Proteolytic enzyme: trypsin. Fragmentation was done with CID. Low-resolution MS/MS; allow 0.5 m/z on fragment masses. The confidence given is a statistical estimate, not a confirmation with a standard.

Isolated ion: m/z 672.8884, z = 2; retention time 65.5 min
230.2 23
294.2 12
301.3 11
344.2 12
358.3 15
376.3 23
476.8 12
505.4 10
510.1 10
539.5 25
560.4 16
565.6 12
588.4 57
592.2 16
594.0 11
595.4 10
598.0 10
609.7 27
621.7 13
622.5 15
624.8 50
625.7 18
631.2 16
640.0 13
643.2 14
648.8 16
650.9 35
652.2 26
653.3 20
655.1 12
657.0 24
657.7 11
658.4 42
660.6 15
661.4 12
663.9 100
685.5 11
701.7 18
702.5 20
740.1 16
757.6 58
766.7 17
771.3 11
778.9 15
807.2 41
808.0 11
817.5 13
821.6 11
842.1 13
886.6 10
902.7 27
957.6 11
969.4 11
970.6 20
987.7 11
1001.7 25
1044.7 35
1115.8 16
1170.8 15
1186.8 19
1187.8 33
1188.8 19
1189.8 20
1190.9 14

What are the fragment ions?
y6 = 660.6; y7 = 757.6; y8 = 886.6; y9 = 957.6; y10 = 1044.7; b1 = 301.3; b4 = 588.4; b5 = 685.5; b8 = 970.6; b10 = 1170.8; y3-NH3 = 358.3; a4 = 560.4; parent-H2O++ = 663.9

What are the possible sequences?
(tmt)-ASAEPLTALSR - 99%

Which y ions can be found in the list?
y6, y7, y8, y9 and y10.

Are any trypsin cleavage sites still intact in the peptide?
Zero.

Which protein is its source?
Transmembrane protein 229B (TMEM229B, Q8BFQ2), residues 2 to 12.